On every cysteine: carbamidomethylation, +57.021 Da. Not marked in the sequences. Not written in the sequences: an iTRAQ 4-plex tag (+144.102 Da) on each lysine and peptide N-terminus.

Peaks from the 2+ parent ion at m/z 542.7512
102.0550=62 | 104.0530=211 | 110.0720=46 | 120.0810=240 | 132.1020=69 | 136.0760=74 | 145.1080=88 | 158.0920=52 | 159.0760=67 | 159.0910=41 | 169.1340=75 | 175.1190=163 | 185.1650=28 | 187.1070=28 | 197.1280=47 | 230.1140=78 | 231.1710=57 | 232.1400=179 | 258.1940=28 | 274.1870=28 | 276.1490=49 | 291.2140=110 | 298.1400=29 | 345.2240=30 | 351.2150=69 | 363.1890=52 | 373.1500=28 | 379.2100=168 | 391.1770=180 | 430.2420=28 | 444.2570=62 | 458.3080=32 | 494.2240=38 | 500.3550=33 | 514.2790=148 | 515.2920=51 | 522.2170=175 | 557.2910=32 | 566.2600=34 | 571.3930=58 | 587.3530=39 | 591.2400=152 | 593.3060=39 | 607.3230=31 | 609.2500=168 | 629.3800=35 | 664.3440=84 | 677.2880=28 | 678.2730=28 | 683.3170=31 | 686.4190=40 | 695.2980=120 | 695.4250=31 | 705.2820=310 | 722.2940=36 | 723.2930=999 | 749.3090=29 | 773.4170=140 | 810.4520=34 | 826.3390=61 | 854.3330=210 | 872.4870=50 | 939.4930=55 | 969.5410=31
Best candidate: MDMSNMVL
Estimated confidence: near certain
Alternative assignments: none close
PTMs: only the fixed ones
Precursor error: -0.6 ppm
Matched intensity: 49%
Bonds covered: 7 of 7
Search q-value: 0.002
Order not fixed by the main ion series: none
Matched peaks:
immonium M	104.0530
y1+	132.1020
cleaved tag	145.1080
y2+	231.1710
b1+	276.1490
b2+	391.1770
a3+	494.2240
b3+	522.2170
b4-H2O+	591.2400
b4+	609.2500
a5+	695.2980
b5-H2O+	705.2820
b5+	723.2930
a6+	826.3390
b6+	854.3330

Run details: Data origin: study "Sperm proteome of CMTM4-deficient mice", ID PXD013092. In terms of species, the sample is from Mus musculus. Recorded for this sample: material: sperm; itraq mix: Cmtm4 knockout and wild type. Proteins were proteolysed with trypsin. The mass spectrometer was Q Exactive.